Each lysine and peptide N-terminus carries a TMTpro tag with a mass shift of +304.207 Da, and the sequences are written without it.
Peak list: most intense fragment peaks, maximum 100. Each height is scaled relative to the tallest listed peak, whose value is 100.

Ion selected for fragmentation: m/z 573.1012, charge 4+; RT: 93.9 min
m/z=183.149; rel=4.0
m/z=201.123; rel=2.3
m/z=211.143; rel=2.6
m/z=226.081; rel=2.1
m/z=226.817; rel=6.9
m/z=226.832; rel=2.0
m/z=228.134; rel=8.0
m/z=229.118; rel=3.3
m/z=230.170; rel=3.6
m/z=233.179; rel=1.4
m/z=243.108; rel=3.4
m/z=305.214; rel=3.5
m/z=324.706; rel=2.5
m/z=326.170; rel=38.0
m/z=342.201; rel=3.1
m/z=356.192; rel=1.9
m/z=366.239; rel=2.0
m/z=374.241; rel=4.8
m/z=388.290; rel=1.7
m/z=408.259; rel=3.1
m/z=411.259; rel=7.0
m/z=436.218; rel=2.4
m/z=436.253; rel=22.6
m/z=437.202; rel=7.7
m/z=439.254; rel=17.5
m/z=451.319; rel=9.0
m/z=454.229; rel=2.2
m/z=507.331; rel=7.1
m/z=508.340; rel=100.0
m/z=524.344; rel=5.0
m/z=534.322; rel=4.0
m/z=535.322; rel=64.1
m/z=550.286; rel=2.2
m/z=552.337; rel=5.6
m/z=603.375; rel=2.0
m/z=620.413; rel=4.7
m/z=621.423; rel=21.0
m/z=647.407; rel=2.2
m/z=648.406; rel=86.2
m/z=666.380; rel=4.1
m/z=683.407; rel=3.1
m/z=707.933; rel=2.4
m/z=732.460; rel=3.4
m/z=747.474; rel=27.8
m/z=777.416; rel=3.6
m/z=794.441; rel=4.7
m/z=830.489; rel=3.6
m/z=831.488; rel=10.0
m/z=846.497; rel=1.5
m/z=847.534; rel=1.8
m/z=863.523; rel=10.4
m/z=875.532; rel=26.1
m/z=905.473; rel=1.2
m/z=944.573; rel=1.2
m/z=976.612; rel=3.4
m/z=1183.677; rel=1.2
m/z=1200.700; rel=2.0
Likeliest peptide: MVIVQPLDLLNQIGK (0.99)
Modifications: only the fixed ones; Elemental formula: C92[13C]14H183N21[15N]4O27S; Calculated monoisotopic mass: 2288.3787 Da; Mass error: -1.3 ppm; Share of listed intensity explained: 85%; Backbone bonds with an ion: 11 of 14; Taxon: Bdellovibrio bacteriovorus; Precursor neutral mass: 2288.376 Da; Residues whose order the peaks leave open: P6-D8, N11-Q12
Fragment matches: 508.340 (y(2)); 648.406 (b(3)); 535.322 (b(2)); 326.170 (internal PLD); 747.474 (b(4)); 875.532 (b(5)); 436.253 (b(1)); 621.423 (y(3)); 439.254 (internal PLDL); 863.523 (y(5)); 451.319 (y(1)); 228.134 (internal VQ); 507.331 (a(2)); 552.337 (internal PLDLL); 620.413 (a(3)); 666.380 (internal PLDLLN); 183.149 (internal PL-CO); 305.214 (cleaved tag); 732.460 (y(4)-NH3); 243.108 (internal NQ); 976.612 (y(6)); 229.118 (internal LD); 342.201 (internal LDL); 408.259 (a(1)); 211.143 (internal PL); 707.933 (y(10)^2+); 201.123 (internal LD-CO); 454.229 (internal QPLD); 1200.700 (b(8)); 356.192 (internal LNQ); 847.534 (a(5)); 846.497 (y(5)-NH3); 1183.677 (b(8)-NH3)

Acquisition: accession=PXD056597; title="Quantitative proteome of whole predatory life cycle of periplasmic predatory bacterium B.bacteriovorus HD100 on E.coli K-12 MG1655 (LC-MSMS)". Sample species: Bdellovibrio bacteriovorus HD100. Conditions of this sample: strain: HD100 and K-12 MG1655; material: cell pellet; genotype: wild type; medium: Ca/HEPES buffer. For digestion, trypsin was used. The spectra were recorded on Orbitrap Fusion Lumos.